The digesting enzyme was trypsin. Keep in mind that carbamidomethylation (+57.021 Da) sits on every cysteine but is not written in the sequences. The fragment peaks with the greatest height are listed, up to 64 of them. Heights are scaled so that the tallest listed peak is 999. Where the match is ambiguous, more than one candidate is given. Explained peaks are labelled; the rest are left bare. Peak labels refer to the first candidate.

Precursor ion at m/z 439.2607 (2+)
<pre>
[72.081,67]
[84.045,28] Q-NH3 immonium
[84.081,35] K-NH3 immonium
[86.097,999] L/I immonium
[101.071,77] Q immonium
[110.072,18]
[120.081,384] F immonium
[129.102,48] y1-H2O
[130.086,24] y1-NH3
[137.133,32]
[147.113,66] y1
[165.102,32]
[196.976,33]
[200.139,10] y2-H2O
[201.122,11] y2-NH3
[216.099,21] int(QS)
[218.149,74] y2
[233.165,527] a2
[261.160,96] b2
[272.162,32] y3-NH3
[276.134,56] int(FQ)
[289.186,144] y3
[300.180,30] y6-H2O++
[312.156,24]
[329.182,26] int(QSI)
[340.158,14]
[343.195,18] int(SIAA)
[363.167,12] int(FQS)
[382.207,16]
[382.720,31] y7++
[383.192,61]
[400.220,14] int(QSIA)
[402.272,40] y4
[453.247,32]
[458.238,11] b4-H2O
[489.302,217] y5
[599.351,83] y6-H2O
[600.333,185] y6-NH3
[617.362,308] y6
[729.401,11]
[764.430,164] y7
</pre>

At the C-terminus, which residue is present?
Lysine (K)

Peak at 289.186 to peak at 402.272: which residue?
The gap amounts to 113.086; the matching residue is leucine or isoleucine (L/I) at residue mass 113.084.

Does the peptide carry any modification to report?
No modification to report.

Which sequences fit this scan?
IFQSIAAK [99%]

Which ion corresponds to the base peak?
m/z 86.097: L/I immonium, the immonium ion of leucine or isoleucine.

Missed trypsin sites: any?
Missed cleavages: none.

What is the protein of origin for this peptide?
6-phosphogluconate dehydrogenase, decarboxylating (SMACR_02832, A0A8S9A005), residues 158 to 165.